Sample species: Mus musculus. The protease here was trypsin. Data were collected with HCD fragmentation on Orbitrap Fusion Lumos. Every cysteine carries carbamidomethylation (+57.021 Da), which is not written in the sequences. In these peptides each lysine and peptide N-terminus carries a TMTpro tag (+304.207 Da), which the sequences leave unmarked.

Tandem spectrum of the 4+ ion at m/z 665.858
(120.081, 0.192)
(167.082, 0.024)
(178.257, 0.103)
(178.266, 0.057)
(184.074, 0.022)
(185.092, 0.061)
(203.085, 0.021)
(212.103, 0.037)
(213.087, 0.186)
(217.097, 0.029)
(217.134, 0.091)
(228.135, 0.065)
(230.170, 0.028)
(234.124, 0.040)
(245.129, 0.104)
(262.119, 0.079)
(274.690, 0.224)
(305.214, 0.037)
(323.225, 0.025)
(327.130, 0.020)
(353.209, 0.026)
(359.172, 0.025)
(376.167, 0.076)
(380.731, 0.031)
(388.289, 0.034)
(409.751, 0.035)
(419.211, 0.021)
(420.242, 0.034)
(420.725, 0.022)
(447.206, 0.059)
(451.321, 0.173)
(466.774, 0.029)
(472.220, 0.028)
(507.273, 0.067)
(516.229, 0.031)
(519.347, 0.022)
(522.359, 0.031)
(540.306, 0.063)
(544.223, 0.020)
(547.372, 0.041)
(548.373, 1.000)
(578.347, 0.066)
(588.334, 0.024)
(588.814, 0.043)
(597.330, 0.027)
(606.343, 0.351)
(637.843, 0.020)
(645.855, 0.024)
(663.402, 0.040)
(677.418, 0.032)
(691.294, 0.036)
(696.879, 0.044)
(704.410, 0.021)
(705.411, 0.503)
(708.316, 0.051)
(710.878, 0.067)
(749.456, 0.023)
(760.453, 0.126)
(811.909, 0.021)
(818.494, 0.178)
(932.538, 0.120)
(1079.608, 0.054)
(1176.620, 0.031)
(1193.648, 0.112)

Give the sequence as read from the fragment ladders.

Since the precursor at m/z 665.858 has charge 4+, its neutral mass is 2659.403 Da.

The y ions, taken from the C-terminus, build up from water plus a proton (19.018):
y1 451.321: +432.303 = K(+304.21)
y2 548.373: +97.052 = P
y3 663.402: +115.029 = D
y4 760.453: +97.051 = P
How far from the last y ion to MH+? 1899.96 = an unassigned stretch

From the N-terminus, the b series, with one proton (1.007) as its origin:
b1 420.242: +419.235 = D with the terminal +304.21
b2 507.273: +87.031 = S
b3 606.343: +99.070 = V
b4 705.411: +99.068 = V
b5 818.494: +113.083 = L/I
b6 932.538: +114.044 = N
b7 1079.608: +147.070 = F
b8 1193.648: +114.040 = N

The complement of y 760.453 lies 707.32 from b 1193.648: an unassigned stretch

From these steps alone: DSVVLNFN<707.32>PDPK. L is written for L/I.

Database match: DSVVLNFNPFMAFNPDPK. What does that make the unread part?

Gap 707.32 -> PFMAFN (707.310)
Peptide mass: 2659.397 Da (calculated).

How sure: 99%
Labelled peaks:
  120.081 immonium F
  185.092 internal-PD-CO
  203.085 internal-MA
  212.103 internal-NP
  213.087 internal-PD
  217.134 internal-PF-CO
  228.135 internal-LN
  234.124 internal-NF-CO
  245.129 internal-PF
  262.119 internal-NF
  274.690 y2++
  305.214 whole tag
  327.130 internal-NPD
  359.172 internal-FNP
  376.167 internal-PFM
  380.731 y4++
  420.242 b1
  447.206 internal-PFMA
  451.321 y1
  507.273 b2
  548.373 y2
  578.347 a3
  588.334 b3-H2O
  606.343 b3
  663.402 y3
  677.418 a4
  705.411 b4
  708.316 internal-PFMAFN
  760.453 y4
  818.494 b5
  932.538 b6
  1079.608 b7
  1176.620 b8-NH3
  1193.648 b8